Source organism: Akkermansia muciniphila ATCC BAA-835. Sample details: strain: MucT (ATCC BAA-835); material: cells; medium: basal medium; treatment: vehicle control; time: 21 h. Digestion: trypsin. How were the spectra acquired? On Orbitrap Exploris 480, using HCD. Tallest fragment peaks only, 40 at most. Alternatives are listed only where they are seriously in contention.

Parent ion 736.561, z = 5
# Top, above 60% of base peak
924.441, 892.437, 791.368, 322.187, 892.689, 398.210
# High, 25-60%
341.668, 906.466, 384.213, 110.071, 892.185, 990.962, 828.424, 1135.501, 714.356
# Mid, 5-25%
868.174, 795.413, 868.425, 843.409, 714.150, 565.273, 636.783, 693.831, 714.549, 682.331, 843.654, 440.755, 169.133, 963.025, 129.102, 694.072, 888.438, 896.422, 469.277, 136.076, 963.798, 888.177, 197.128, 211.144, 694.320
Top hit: IPVYAHNIPDDQIYRPSAWGLHGTADPEGADFR
Match confidence: 0.90
Other candidates: none in contention
Mods: none
Matched intensity: 35%
Cleavages seen: 9 of 32
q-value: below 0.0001
Observed mass: 3677.769 Da
Interpreted peaks:
m/z 110.071: imm. H
m/z 136.076: imm. Y
m/z 169.133: int(PV-CO)
m/z 197.128: int(PV)
m/z 211.144: b2
m/z 322.187: y2
m/z 398.210: b7 2+
m/z 565.273: y5
m/z 636.783: y12 2+
m/z 682.331: b12 2+
m/z 694.320: y6
m/z 791.368: y7
m/z 795.413: b7
m/z 1135.501: y11